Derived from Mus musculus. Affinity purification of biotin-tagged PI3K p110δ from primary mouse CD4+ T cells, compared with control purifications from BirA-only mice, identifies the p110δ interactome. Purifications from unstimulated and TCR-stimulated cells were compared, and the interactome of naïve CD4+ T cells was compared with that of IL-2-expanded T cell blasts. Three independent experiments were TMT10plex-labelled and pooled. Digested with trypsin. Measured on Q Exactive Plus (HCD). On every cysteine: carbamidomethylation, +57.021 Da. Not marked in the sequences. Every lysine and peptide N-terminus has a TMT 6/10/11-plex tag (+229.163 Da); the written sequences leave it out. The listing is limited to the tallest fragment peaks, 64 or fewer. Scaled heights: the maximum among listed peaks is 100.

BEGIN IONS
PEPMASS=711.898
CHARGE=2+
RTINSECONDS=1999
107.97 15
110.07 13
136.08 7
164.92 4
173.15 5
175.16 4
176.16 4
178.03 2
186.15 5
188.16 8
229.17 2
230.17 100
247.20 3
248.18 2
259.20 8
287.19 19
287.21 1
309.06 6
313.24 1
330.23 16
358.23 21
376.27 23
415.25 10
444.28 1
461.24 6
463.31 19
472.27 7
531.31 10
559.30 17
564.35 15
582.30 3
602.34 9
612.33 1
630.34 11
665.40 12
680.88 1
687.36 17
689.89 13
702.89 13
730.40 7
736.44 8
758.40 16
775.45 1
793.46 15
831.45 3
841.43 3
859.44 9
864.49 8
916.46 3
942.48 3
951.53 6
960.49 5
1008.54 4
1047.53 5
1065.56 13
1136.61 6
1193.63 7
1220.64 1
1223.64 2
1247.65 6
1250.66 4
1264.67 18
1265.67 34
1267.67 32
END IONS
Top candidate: GAGGSAGATTSK
Est. probability: 99%
Mods: only the fixed ones; Chemical formula: C53[13C]8H105N15[15N]2O21; Intensity explained: 68%; From protein: DNA/RNA-binding protein KIN17 (Kin, Q8K339); Observed mass: 1421.781 Da
Fragment annotation: 376.27: y1 +K, 463.31: y2 +S, 564.35: y3 +T, 665.40: y4 +T, 736.44: y5 +A, 793.46: y6 +G, 864.49: y7 +A, 951.53: y8 +S, 1008.54: y9 +G, 1065.56: y10 +G, 1136.61: y11 +A, 287.19: b1 +G, 358.23: b2 +A, 415.25: b3 +G, 472.27: b4 +G, 559.30: b5 +S, 630.34: b6 +A, 687.36: b7 +G, 758.40: b8 +A, 859.44: b9 +T, 960.49: b10 +T, 1047.53: b11 +S, 775.45: y6-H2O, 612.33: b6-H2O, 841.43: b9-H2O, 942.48: b10-H2O, 259.20: a1, 330.23: a2, 444.28: a4, 531.31: a5, 602.34: a6, 730.40: a8, 831.45: a9, 702.89: prec-H2O++, 230.17: tag ion